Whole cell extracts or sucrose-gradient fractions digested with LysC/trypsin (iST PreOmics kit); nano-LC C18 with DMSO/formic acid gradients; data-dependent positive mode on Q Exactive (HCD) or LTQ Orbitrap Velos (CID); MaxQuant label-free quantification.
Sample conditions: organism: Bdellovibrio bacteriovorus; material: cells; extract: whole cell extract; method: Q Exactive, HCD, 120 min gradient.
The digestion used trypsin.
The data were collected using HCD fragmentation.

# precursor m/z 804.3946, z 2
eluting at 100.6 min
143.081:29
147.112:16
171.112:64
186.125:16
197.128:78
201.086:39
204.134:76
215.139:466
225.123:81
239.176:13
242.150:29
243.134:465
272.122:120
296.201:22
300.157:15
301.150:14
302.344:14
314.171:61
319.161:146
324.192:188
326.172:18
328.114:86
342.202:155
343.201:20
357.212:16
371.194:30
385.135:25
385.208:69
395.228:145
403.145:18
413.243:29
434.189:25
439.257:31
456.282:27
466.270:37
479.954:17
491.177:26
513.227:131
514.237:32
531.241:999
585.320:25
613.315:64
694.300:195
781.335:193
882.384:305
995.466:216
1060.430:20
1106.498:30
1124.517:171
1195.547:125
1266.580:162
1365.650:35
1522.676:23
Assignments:
147.112,y_1
204.134,y_2
319.161,y_3
434.189,y_4
531.241,y_5
694.300,y_6
781.335,y_7
882.384,y_8
995.466,y_9
1124.517,y_10
1195.547,y_11
1266.580,y_12
1365.650,y_13
243.134,b_2
342.202,b_3
413.243,b_4
613.315,b_6
186.125,y_2-H2O
301.150,y_3-H2O
513.227,y_5-H2O
1106.498,y_10-H2O
225.123,b_2-H2O
324.192,b_3-H2O
395.228,b_4-H2O
466.270,b_5-H2O
215.139,a_2
585.320,a_6
143.081,internal-AA
171.112,internal-VA
201.086,internal-AE
242.150,internal-VAA
272.122,internal-AAE
314.171,internal-AEI
328.114,internal-PDD
371.194,internal-VAAE
385.135,internal-PDDG
385.208,internal-AAEI
491.177,internal-YPDD
Top hit: ELVAAEITSYPDDGK
Posterior probability: 0.99
Elemental formula: C70H110N16O27
Matched intensity: 93%
Taxon: Bdellovibrio bacteriovorus
Order not shown by the fragments: E1-L2